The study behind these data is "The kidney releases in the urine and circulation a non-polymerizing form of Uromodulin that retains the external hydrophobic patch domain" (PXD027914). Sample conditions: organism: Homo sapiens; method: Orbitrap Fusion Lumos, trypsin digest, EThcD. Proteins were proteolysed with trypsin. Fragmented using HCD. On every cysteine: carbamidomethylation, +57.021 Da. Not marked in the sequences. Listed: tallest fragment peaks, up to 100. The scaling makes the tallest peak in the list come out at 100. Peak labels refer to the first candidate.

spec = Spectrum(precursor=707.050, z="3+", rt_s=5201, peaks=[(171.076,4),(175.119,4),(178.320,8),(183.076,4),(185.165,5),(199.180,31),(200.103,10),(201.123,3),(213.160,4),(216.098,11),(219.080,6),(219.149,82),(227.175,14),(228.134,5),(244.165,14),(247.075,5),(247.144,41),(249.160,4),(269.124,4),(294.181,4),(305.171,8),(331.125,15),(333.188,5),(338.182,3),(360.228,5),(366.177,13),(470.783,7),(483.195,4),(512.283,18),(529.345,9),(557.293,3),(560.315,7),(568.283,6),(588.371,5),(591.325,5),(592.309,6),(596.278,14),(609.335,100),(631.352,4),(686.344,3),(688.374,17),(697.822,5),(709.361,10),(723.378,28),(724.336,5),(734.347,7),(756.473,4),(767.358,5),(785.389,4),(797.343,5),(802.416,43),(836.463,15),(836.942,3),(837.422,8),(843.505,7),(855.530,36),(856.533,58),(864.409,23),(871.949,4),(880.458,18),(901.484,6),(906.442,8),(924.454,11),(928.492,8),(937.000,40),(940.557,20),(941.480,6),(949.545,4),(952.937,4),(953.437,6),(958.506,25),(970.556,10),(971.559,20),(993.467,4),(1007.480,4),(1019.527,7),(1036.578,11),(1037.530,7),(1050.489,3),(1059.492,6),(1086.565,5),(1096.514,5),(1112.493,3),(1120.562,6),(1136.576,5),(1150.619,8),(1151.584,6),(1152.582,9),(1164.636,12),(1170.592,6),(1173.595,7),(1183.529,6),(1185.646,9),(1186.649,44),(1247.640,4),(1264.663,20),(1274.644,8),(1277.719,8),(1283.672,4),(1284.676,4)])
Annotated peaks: {"244.165": "y2 +PK", "512.283": "y5 +PGN", "609.335": "y6 +P", "305.171": "y6++", "723.378": "y7 +N", "836.463": "y8 +L", "949.545": "y9 +I", "1036.578": "y10 +S", "1164.636": "y11 +Q", "1277.719": "y12 +I", "836.942": "y16++", "880.458": "y17++ +S", "937.000": "y18++ +L", "247.144": "b2 +FV", "360.228": "b3 +L", "1170.592": "b11", "1283.672": "b12 +I", "592.309": "y6-NH3", "871.949": "y17-NH3++", "928.492": "y18-NH3++", "1152.582": "b11-H2O", "219.149": "a2", "269.124": "internal PGN", "366.177": "internal NPPG", "1284.676": "b12 13C"}
Rank 1: FVLSNSGHIQSILNPPGNPK 0.99
Molecular formula: C95H151N27O28 | Monoisotopic mass: 2118.1222 Da | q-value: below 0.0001 | Measured neutral mass: 2118.128 Da | Residues the ladder does not order: F1-V2, N5-H8, P16-N18, P19-K20
Likely interfering peptide: AQSVANYLTSQGVNGANLSAR, charge 3, m/z 707.69; its peaks: y1 175.119, b2 200.103, y3 333.188, y5 560.315, y6 631.352, y7 688.374, b7 734.347, y8 802.416, y9 901.484, y10 958.506, y11 1086.565, y12 1173.595, y13 1274.644